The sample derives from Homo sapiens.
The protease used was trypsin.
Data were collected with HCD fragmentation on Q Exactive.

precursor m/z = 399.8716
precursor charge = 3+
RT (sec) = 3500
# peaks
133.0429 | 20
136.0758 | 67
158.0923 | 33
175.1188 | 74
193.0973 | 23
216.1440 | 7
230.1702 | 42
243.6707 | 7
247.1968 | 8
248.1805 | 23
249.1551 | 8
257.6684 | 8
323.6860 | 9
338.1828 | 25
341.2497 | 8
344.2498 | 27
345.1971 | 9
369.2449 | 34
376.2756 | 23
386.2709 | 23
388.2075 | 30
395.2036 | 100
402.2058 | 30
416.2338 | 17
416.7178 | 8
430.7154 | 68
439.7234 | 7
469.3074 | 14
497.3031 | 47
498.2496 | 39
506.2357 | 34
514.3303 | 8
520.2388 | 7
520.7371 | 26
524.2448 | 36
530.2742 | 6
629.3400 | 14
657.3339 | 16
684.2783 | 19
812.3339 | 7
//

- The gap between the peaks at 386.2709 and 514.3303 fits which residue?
  Gap of 128.0594 observed, consistent with residue mass 128.0586 for glutamine (Q).

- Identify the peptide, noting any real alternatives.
  [+229.1629]-RQC[+57.0215]EGYR [0.99]

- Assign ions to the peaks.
  Imm-C(cam)	133.0429
Imm-Y	136.0758
y1-NH3	158.0923
y1	175.1188
cleaved tag	230.1702
b2-NH3++	249.1551
b2++	257.6684
y2	338.1828
b1	386.2709
y3	395.2036
b4++	402.2058
b5++	430.7154
b2-NH3	497.3031
y4-H2O	506.2357
b2	514.3303
y4	524.2448
b3-NH3	657.3339
y5	684.2783
y6	812.3339

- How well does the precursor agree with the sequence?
  The deviation from the calculated m/z of 399.8714 is +0.5 ppm.